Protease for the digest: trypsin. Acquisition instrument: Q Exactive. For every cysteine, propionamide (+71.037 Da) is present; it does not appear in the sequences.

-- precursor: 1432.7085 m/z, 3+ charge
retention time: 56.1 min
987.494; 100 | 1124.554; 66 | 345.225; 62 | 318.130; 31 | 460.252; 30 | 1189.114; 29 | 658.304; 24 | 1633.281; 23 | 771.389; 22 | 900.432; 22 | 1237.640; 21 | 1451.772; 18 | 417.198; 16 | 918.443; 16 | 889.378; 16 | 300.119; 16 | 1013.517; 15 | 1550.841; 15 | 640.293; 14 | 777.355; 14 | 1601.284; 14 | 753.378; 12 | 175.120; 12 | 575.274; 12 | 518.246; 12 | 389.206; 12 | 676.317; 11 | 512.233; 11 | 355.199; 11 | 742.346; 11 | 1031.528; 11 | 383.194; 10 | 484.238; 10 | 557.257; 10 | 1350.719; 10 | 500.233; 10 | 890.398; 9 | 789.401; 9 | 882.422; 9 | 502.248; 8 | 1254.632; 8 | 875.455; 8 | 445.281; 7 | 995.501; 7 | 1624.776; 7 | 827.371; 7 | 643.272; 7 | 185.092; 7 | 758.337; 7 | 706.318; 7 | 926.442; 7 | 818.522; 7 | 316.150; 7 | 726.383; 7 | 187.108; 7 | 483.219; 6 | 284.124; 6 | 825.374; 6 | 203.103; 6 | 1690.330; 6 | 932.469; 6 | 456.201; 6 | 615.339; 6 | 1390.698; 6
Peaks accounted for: 175.120 y_1, 345.225 y_3, 460.252 y_4, 706.318 y_6, 777.355 y_7, 987.494 y_9, 1124.554 y_10, 1237.640 y_11, 1350.719 y_12, 1451.772 y_13, 726.383 y_13^2, 1550.841 y_14, 1189.114 y_22^2, 1254.632 y_23^2, 1633.281 y_30^2, 203.103 b_2, 318.130 b_3, 417.198 b_4, 518.246 b_5, 575.274 b_6, 676.317 b_7, 789.401 b_8, 918.443 b_9, 1031.528 b_10, 1601.284 y_30-CH4SO^2, 1624.776 y_30-NH3^2, 185.092 b_2-H2O, 300.119 b_3-H2O, 500.233 b_5-H2O, 557.257 b_6-H2O, 658.304 b_7-H2O, 771.389 b_8-H2O, 900.432 b_9-H2O, 1013.517 b_10-H2O, 389.206 a_4, 284.124 internal PEG, 316.150 internal TDV, 383.194 internal PEGV, 483.219 internal PGDNV, 512.233 internal PEGVE, 643.272 internal PIAMDD
What it could be:
  TTDVTGTIELPEGVEM(+15.99)VMPGDNVNMVVTLIHPIAMDDGLR	80%
  TTDVTGTIELPEGVEMVM(+15.99)PGDNVNMVVTLIHPIAMDDGLR	20%
Observed mass: 4295.104 Da